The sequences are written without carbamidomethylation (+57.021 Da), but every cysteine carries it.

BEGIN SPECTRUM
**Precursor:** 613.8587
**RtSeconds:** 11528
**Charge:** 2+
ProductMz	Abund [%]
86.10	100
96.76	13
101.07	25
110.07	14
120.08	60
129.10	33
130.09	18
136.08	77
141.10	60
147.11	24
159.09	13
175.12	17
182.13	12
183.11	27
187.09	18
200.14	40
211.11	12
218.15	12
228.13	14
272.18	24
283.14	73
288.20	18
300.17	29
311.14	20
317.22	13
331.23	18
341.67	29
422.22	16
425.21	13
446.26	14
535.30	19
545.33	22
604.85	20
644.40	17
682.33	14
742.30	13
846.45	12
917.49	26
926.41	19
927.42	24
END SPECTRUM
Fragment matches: 147.11 y1 +K, 218.15 y2 +A, 331.23 y3 +L, 446.26 y4 +D, 545.33 y5 +V, 644.40 y6 +V, 228.13 b2 +QV, 129.10 y1-18, 130.09 y1-17, 211.11 b2-17, 101.07 a1, 200.14 a2, 604.85 prec-18^2+, 86.10 imm. L/I
Candidate: QVQNLVVDLAK, 99%
Molecular formula: C54H95N15O17; Share of listed intensity explained: 35%; Cleavages seen: 7 of 10; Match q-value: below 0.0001; Protein match: Alpha-2-macroglobulin domain-containing protein (TRIADDRAFT_63880, B3RVT6)

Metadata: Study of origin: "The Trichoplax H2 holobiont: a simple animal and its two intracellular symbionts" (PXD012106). This one is from Trichoplax sp. H2. Metaproteomics of whole Trichoplax H2 animals hosting two intracellular bacterial symbionts. Pooled samples of 10 or 30 individuals were analysed to characterise symbiont physiology. No experimental contrast between conditions is designed. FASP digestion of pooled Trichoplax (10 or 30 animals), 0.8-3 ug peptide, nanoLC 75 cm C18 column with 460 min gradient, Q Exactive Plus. Digested with trypsin. These are HCD spectra.